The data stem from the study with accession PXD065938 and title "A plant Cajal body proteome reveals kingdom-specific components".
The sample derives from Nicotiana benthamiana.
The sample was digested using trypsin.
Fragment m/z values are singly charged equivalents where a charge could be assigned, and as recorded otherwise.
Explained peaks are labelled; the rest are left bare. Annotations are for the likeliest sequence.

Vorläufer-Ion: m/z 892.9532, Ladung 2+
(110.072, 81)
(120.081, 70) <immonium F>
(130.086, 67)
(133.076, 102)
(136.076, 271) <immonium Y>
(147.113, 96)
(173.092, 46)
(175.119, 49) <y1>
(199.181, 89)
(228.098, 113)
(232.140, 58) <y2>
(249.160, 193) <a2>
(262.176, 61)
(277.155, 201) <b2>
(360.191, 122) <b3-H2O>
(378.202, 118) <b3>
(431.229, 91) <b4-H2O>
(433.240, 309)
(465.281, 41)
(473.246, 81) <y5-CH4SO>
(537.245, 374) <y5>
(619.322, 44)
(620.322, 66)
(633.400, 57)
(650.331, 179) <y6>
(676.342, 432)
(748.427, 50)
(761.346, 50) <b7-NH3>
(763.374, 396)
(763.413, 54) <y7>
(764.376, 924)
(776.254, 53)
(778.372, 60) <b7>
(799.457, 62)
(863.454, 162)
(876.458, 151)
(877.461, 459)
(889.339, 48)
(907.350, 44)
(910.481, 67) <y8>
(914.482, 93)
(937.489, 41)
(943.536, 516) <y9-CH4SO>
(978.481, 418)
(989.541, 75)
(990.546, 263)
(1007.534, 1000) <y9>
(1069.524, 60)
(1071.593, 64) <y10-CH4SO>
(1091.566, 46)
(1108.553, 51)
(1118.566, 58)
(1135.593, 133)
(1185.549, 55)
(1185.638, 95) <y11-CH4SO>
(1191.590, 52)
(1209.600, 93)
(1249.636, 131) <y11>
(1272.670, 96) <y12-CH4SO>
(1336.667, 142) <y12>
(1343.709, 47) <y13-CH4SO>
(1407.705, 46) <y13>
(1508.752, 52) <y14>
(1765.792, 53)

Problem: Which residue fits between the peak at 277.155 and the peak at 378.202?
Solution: Between the peaks lies a gap of 101.047, matching threonine (T), for which the residue mass is 101.048.

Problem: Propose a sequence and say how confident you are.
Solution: YLTASNQPFLLGM[+15.9949]TGR - 99%

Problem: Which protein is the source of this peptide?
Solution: Uncharacterized protein LOC104248461 (LOC104248461, A0A1U7YM11, Nicotiana sylvestris), residues 269 to 284 (shared; other genes: 2).

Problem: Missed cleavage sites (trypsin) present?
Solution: Zero.

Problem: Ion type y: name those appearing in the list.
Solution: y1, y2, y5, y6, y7, y8, y9, y11, y12, y13 and y14.